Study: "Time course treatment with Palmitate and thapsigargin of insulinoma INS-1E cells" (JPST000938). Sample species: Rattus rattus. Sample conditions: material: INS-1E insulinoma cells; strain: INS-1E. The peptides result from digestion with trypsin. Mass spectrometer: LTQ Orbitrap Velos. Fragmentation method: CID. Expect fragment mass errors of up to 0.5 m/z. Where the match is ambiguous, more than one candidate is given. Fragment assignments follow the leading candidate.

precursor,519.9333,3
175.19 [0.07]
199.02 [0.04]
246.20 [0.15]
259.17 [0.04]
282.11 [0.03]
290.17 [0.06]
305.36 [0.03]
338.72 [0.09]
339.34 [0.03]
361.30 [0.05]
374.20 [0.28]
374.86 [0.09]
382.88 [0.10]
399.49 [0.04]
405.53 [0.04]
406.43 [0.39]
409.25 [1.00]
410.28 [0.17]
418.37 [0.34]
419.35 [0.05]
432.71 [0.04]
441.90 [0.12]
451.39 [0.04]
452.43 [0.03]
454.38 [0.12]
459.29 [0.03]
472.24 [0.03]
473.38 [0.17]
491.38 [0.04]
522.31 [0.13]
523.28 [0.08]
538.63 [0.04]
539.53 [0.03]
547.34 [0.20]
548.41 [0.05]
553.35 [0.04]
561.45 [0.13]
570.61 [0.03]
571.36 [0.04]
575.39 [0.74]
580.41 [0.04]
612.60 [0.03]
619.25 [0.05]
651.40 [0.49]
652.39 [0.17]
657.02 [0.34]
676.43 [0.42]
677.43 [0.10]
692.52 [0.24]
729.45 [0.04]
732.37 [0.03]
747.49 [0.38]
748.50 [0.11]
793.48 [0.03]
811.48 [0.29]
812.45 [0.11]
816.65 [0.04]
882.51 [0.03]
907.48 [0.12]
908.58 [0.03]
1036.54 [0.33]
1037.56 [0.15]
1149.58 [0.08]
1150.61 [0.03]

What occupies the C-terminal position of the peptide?
Arginine (R).

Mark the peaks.
ion	m/z
y1 +R	175.19
y2 +A	246.20
y3 +Y	409.25
y4 +I	522.31
y5 +E	651.40
y6 +C(cam)	811.48
y6++	406.43
y7 +A	882.51
y7++	441.90
b1 +(itraq8)-I	418.37
b2 +E	547.34
b3 +E	676.43
b3++	338.72
b4 +A	747.49
b5 +C(cam)	907.48
b5++	454.38
b6 +E	1036.54
b7 +I	1149.58
b7++	575.39
b8++ +Y	657.02
b9++ +A	692.52
y7-H2O++	432.71
b4-H2O	729.45
y3 isotope	410.28
b1 isotope	419.35
b2 isotope	548.41
y5 isotope	652.39
b3 isotope	677.43
b4 isotope	748.50
y6 isotope	812.45
b5 isotope	908.58
b6 isotope	1037.56
b7 isotope	1150.61

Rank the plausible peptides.
(itraq8)-IEEAC(cam)EIYAR
Probability: 0.99